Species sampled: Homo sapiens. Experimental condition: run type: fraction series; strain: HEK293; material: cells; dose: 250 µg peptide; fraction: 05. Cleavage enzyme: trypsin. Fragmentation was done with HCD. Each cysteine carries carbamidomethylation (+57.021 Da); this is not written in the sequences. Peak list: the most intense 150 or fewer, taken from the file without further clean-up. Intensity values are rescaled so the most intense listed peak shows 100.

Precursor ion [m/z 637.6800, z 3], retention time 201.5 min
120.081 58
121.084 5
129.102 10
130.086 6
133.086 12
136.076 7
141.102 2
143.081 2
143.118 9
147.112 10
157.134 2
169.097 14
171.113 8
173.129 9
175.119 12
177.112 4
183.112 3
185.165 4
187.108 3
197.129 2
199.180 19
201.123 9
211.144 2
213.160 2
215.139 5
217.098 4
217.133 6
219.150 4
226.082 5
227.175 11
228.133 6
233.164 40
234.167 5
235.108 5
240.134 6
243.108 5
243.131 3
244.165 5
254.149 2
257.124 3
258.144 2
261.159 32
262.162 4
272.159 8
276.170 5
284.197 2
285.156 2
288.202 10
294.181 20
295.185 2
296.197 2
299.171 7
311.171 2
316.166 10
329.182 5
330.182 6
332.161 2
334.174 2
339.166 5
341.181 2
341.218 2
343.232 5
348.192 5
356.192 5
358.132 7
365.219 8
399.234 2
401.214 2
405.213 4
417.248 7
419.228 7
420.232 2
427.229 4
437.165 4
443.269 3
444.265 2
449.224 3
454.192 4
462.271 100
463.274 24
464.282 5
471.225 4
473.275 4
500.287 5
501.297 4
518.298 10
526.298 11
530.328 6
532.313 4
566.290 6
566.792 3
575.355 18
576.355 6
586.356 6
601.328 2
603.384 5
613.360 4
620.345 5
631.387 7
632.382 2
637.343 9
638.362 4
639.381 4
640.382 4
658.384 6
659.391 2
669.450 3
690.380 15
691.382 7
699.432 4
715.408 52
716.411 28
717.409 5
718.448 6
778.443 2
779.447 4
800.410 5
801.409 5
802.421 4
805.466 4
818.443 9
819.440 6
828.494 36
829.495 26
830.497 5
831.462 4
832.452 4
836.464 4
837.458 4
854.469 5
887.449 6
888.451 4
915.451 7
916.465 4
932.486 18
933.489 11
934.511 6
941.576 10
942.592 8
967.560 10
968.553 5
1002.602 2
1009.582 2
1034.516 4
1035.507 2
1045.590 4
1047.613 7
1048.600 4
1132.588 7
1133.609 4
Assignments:
| m/z | ion |
|---|---|
| 120.081 | imm F |
| 121.084 | imm F isotope |
| 129.102 | y(1)-H2O |
| 130.086 | y(1)-NH3 |
| 141.102 | internal PA-CO |
| 143.118 | internal GL-CO |
| 147.112 | y(1) |
| 169.097 | internal PA |
| 171.113 | internal GL |
| 173.129 | internal VT-CO |
| 183.112 | y(3)++ |
| 201.123 | internal VT |
| 211.144 | internal IP |
| 217.098 | internal FS-H2O |
| 228.133 | internal LN |
| 233.164 | a(2) |
| 234.167 | a(2) isotope |
| 235.108 | internal FS |
| 240.134 | internal VTG-H2O |
| 243.108 | internal NQ |
| 254.149 | internal TGL-H2O |
| 258.144 | internal VTG |
| 261.159 | b(2) |
| 262.162 | b(2) isotope |
| 272.159 | internal TGL |
| 276.170 | y(2)-H2O |
| 294.181 | y(2) |
| 295.185 | y(2) isotope |
| 316.166 | internal PAF |
| 348.192 | y(3)-NH3 |
| 356.192 | internal LNQ |
| 365.219 | y(3) |
| 401.214 | y(7)-NH3++ |
| 405.213 | internal FVTG |
| 419.228 | internal TGLF |
| 420.232 | internal TGLF isotope |
| 443.269 | b(4)-H2O |
| 462.271 | y(4) |
| 463.274 | y(4) isotope |
| 500.287 | b(5)-H2O |
| 518.298 | b(5) |
| 575.355 | y(5) |
| 576.355 | y(5) isotope |
| 603.384 | a(6) |
| 631.387 | b(6) |
| 690.380 | y(6) |
| 691.382 | y(6) isotope |
| 778.443 | b(7) |
| 779.447 | b(7) isotope |
| 801.409 | y(7)-NH3 |
| 818.443 | y(7) |
| 819.440 | y(7) isotope |
| 915.451 | y(8)-NH3 |
| 932.486 | y(8) |
| 933.489 | y(8) isotope |
| 1132.588 | y(10) |
Top hit: LFVTGLFSLNQDIPAFK picked at isotope +1, probable, 90%
PTMs: none | Molecular formula: C92H140N20O24 | Theoretical neutral mass: 1909.0349 Da | Intensity explained: 51% | Backbone bonds with an ion: 12 of 16 | Protein match: Exportin-1 (XPO1, O14980) | Residues: 996-1012 | Species: Homo sapiens | Order not fixed by the main ion series: L1-F2, V3-G5, S8-L9